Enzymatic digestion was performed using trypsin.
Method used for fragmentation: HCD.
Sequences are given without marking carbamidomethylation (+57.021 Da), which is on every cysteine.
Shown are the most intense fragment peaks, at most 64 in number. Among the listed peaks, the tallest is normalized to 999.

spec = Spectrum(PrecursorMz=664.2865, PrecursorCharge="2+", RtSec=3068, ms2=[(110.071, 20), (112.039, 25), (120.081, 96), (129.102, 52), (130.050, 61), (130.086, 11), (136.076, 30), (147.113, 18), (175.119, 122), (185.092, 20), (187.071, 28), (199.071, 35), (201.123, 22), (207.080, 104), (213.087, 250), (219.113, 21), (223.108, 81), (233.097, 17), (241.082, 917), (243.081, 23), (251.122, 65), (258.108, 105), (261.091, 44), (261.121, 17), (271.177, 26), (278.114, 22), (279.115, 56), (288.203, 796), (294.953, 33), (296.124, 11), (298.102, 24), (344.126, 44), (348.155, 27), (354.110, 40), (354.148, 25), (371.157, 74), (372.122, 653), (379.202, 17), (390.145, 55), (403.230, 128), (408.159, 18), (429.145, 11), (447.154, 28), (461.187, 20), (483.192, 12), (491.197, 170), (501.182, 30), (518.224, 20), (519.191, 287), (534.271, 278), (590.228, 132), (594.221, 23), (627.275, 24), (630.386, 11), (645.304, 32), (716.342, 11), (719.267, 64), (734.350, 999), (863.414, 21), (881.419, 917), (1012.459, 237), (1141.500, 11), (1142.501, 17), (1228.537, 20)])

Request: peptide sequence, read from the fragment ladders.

The neutral mass calculated from the precursor m/z 664.2865 and charge 2+ is 1326.558 Da.

y ions: C-terminus first, starting mass water plus a proton (19.018):
y1 175.119: +156.101 = R
y2 288.203: +113.084 = L/I
y3 403.230: +115.027 = D
y4 534.271: +131.041 = M
y6 734.350: +200.079 = a mass that would fit A + E
y7 881.419: +147.069 = F
y8 1012.459: +131.040 = M
y9 1141.500: +129.041 = E
y10 1228.537: +87.037 = S
Remaining mass between the last y ion and MH+: 99.03 = G with the terminal +42.01

The b series goes from the N-terminus, and its starting value is a proton (1.007):
b ion 187.071: +186.064 = a mass that would fit W, or A + D, or E + G
b ion 447.154: +260.083 = a mass that would fit E + M
b ion 594.221: +147.067 = F

These singly charged ions give only part of the sequence: (+42.01)-GSEMF{200.079}MDLR. L is written for L/I.

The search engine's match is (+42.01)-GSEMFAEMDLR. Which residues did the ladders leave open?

Gap 200.079 -> AE (200.080)
Its calculated mass is 1326.558 Da, and the precursor gives 1326.558.

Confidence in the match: high, 99%
Peaks accounted for:
- 120.081: immonium F
- 175.119: y1
- 187.071: b2
- 219.113: internal FA
- 233.097: internal EM-28
- 243.081: internal EM-18
- 251.122: internal MF-28
- 261.091: internal EM
- 271.177: y2-17
- 279.115: internal MF
- 288.203: y2
- 298.102: b3-18
- 348.155: internal FAE
- 390.145: internal EMF-18
- 403.230: y3
- 408.159: internal EMF
- 429.145: b4-18
- 447.154: b4
- 534.271: y4
- 594.221: b5
- 645.304: y5-18
- 716.342: y6-18
- 734.350: y6
- 863.414: y7-18
- 881.419: y7
- 1012.459: y8
- 1141.500: y9
- 1228.537: y10